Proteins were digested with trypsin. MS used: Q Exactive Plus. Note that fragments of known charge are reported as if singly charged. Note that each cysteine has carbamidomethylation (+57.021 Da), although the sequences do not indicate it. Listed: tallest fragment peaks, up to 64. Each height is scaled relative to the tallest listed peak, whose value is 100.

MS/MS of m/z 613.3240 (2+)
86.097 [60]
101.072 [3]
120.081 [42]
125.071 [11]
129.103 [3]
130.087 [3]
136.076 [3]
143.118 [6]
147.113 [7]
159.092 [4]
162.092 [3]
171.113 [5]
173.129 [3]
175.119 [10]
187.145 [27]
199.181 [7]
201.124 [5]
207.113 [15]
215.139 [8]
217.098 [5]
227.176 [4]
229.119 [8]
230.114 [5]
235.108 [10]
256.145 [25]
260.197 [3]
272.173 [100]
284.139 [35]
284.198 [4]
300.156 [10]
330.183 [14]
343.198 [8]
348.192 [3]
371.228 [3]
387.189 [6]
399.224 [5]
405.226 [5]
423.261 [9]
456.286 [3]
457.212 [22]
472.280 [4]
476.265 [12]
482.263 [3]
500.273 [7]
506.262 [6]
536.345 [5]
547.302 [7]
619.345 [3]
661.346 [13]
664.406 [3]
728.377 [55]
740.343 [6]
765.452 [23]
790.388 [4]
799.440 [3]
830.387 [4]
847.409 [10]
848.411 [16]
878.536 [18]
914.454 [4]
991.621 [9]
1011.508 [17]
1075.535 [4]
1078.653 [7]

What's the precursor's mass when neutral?
1224.633 Da [(m/z − 1.00728) × 2].

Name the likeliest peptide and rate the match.
TLPWPMLDPR (0.99)

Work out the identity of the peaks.
* 86.097 = imm(L/I)
* 159.092 = imm(W)
* 175.119 = y(1)
* 187.145 = a(2)
* 215.139 = b(2)
* 272.173 = y(2)
* 284.198 = a(3)
* 457.212 = int PMLD
* 506.262 = y(8)++
* 728.377 = y(6)
* 740.343 = int PWPMLD
* 914.454 = y(7)
* 1011.508 = y(8)

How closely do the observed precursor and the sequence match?
The expected m/z is 613.3235, making the error +0.8 ppm.

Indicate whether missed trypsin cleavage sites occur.
Count: 0.